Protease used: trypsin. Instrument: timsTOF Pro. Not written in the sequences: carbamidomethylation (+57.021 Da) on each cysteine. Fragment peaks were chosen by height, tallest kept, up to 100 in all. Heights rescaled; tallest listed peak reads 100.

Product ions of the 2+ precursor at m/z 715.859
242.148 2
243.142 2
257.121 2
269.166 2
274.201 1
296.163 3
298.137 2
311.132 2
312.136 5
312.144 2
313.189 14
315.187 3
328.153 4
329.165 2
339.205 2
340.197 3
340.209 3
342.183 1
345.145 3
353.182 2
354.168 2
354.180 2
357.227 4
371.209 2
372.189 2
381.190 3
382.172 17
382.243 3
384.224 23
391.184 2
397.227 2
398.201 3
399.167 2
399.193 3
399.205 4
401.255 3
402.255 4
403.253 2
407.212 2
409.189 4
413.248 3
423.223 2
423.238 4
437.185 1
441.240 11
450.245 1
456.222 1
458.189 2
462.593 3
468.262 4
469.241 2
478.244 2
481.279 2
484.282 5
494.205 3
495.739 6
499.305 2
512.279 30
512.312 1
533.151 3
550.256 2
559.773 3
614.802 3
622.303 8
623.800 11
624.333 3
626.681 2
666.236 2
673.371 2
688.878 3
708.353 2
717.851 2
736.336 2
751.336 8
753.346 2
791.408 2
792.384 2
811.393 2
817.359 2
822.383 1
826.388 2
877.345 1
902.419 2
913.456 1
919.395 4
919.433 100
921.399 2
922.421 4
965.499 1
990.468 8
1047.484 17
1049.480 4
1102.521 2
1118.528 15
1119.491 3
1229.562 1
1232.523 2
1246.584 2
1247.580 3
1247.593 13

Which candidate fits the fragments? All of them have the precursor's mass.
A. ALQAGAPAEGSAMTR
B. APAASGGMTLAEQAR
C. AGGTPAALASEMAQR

Answer: A

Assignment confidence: near certain
Explained peaks: 242.148 internal-LQ, 296.163 b_3-NH3, 313.189 b_3, 384.224 b_4, 407.212 y_3, 413.248 a_5, 423.238 b_5-H2O, 441.240 b_5, 478.244 y_4, 495.739 y_10^2, 512.279 b_6, 559.773 y_12^2, 614.802 y_13-H2O^2, 622.303 y_6, 623.800 y_13^2, 751.336 y_7, 791.408 b_9-H2O, 792.384 b_9-NH3, 822.383 y_8, 902.419 y_9-NH3, 919.433 y_9, 990.468 y_10, 1047.484 y_11, 1118.528 y_12, 1229.562 y_13-NH3, 1246.584 y_13